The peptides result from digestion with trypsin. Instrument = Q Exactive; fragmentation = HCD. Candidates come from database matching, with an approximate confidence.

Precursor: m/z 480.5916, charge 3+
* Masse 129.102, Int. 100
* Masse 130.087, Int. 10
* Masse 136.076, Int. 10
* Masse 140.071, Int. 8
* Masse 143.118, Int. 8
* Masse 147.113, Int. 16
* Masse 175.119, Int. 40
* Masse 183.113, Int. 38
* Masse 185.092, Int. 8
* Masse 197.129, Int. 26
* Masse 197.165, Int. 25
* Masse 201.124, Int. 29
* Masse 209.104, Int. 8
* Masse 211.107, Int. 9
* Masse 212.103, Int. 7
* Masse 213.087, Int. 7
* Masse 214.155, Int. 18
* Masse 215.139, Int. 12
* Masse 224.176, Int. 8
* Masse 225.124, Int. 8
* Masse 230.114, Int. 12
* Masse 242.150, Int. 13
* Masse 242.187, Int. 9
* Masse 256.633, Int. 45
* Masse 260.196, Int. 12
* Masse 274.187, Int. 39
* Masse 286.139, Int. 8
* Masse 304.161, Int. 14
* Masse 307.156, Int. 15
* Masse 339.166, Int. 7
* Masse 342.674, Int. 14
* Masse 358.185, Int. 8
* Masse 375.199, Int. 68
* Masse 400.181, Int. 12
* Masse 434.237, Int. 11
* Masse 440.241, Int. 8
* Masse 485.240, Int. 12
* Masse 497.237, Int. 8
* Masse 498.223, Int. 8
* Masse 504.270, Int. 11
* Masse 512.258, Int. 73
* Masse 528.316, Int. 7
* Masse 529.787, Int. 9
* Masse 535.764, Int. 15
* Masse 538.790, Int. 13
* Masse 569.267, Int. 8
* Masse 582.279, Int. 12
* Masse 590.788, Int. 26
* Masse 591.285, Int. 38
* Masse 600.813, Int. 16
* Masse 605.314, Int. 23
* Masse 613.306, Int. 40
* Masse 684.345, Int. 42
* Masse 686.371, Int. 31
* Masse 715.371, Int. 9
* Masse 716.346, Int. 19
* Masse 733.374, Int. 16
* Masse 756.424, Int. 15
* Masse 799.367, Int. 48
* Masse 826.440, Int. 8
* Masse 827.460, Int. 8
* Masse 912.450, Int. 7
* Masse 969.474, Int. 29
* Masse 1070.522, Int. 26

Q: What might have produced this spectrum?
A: {"KIQTGLDATHAER": "99%"}

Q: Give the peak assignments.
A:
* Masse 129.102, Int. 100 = ?
* Masse 130.087, Int. 10 = ?
* Masse 136.076, Int. 10 = ?
* Masse 140.071, Int. 8 = ?
* Masse 143.118, Int. 8 = ?
* Masse 147.113, Int. 16 = ?
* Masse 175.119, Int. 40 = y1
* Masse 183.113, Int. 38 = ?
* Masse 185.092, Int. 8 = ?
* Masse 197.129, Int. 26 = ?
* Masse 197.165, Int. 25 = ?
* Masse 201.124, Int. 29 = ?
* Masse 209.104, Int. 8 = int(HA)
* Masse 211.107, Int. 9 = ?
* Masse 212.103, Int. 7 = int(QT-H2O)
* Masse 213.087, Int. 7 = ?
* Masse 214.155, Int. 18 = int(IQ-CO)
* Masse 215.139, Int. 12 = ?
* Masse 224.176, Int. 8 = b2-H2O
* Masse 225.124, Int. 8 = ?
* Masse 230.114, Int. 12 = int(QT)
* Masse 242.150, Int. 13 = int(IQ)
* Masse 242.187, Int. 9 = b2
* Masse 256.633, Int. 45 = y4^2+
* Masse 260.196, Int. 12 = ?
* Masse 274.187, Int. 39 = ?
* Masse 286.139, Int. 8 = int(GLD)
* Masse 304.161, Int. 14 = y2
* Masse 307.156, Int. 15 = y5^2+
* Masse 339.166, Int. 7 = ?
* Masse 342.674, Int. 14 = y6^2+
* Masse 358.185, Int. 8 = ?
* Masse 375.199, Int. 68 = y3
* Masse 400.181, Int. 12 = ?
* Masse 434.237, Int. 11 = ?
* Masse 440.241, Int. 8 = ?
* Masse 485.240, Int. 12 = y9^2+
* Masse 497.237, Int. 8 = ?
* Masse 498.223, Int. 8 = ?
* Masse 504.270, Int. 11 = ?
* Masse 512.258, Int. 73 = y4
* Masse 528.316, Int. 7 = b5
* Masse 529.787, Int. 9 = ?
* Masse 535.764, Int. 15 = y10^2+
* Masse 538.790, Int. 13 = ?
* Masse 569.267, Int. 8 = ?
* Masse 582.279, Int. 12 = ?
* Masse 590.788, Int. 26 = y11-H2O^2+
* Masse 591.285, Int. 38 = y11-NH3^2+
* Masse 600.813, Int. 16 = ?
* Masse 605.314, Int. 23 = ?
* Masse 613.306, Int. 40 = y5
* Masse 684.345, Int. 42 = y6
* Masse 686.371, Int. 31 = ?
* Masse 715.371, Int. 9 = ?
* Masse 716.346, Int. 19 = ?
* Masse 733.374, Int. 16 = ?
* Masse 756.424, Int. 15 = b7
* Masse 799.367, Int. 48 = y7
* Masse 826.440, Int. 8 = ?
* Masse 827.460, Int. 8 = b8
* Masse 912.450, Int. 7 = y8
* Masse 969.474, Int. 29 = y9
* Masse 1070.522, Int. 26 = y10